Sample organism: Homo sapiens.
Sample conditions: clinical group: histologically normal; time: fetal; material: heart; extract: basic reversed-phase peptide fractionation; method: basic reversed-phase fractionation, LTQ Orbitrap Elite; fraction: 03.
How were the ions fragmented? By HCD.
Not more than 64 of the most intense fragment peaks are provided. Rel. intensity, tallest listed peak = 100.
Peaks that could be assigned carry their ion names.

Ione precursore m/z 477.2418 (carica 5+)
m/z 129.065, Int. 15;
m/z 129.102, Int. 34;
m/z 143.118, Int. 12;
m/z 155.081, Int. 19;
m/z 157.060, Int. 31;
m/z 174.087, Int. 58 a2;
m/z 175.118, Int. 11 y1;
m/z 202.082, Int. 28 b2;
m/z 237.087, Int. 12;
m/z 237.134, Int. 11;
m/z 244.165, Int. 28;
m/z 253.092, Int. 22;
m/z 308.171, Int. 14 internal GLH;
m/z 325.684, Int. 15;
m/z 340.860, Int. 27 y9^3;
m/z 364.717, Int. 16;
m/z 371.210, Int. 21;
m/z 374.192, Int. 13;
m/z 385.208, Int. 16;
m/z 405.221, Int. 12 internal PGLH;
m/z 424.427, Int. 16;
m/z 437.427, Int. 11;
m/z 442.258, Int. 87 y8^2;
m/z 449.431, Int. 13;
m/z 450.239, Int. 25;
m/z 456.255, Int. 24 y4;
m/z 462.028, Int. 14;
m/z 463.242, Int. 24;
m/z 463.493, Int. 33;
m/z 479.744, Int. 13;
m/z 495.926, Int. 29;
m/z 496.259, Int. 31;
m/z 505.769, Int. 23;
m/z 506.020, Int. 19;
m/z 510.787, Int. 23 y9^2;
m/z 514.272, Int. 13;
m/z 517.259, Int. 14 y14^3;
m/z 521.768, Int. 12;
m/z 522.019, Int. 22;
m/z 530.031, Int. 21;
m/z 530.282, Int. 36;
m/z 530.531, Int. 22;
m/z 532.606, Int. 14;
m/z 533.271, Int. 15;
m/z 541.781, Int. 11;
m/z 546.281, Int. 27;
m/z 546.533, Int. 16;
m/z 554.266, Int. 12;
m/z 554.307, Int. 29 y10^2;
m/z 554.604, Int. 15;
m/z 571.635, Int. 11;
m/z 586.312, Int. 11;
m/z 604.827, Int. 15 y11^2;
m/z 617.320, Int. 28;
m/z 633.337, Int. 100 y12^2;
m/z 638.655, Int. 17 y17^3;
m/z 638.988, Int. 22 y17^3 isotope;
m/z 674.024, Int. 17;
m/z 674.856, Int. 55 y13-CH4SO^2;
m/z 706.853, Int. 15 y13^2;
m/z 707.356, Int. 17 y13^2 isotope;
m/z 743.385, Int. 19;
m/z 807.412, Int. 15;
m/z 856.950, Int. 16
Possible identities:
1) NSPGLHVQHM[Oxidation]GTSHGITRPSPR [confident]
Modifications: oxidation on M10; Elemental formula: C99H160N36O31S; Backbone bonds with an ion: 11 of 21; Protein: Coiled-coil domain-containing protein 6 (CCDC6, Q16204); Protein's organism: Homo sapiens; Measured neutral mass: 2381.173 Da